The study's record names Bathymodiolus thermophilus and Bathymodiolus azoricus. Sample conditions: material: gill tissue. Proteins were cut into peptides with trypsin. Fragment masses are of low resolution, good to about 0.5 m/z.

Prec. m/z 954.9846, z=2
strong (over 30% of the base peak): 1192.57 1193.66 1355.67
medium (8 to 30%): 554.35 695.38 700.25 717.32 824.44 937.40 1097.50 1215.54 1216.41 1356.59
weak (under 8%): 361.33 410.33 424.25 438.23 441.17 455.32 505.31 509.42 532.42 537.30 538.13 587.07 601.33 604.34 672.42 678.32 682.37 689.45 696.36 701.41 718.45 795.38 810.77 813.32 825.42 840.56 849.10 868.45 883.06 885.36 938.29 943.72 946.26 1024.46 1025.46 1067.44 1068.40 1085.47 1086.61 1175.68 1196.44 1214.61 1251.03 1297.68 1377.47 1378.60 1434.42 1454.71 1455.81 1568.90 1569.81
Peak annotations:
y4: 532.42
y5 +Y: 695.38
y6 +E: 824.44
y7 +I: 937.40
y8 +S: 1024.46
y10 +PA: 1192.57
y11 +Y: 1355.67
y12 +V: 1454.71
y15^2 +GAN: 849.10
b6: 554.35
b7 +Y: 717.32
b11: 1085.47
b12 +E: 1214.61
b5-17: 438.23
b6-17: 537.30
b7-17: 700.25
b9-17: 868.45
a7: 689.45
b6-17 13C: 538.13
y5 13C: 696.36
b7-17 13C: 701.41
b7 13C: 718.45
y6 13C: 825.42
y7 13C: 938.29
y8 13C: 1025.46
b11 13C: 1086.61
y10 13C: 1193.66
y11 13C: 1356.59
y12 13C: 1455.81
Peptide candidates: {"VIGANVYPASIEYGNWR": "very high, 99%"}
Elemental formula: C88H129N23O25
Mass error: +0.9 ppm
Matched intensity: 73%
Backbone bonds with an ion: 9 of 16
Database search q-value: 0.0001
Measured neutral mass: 1907.955 Da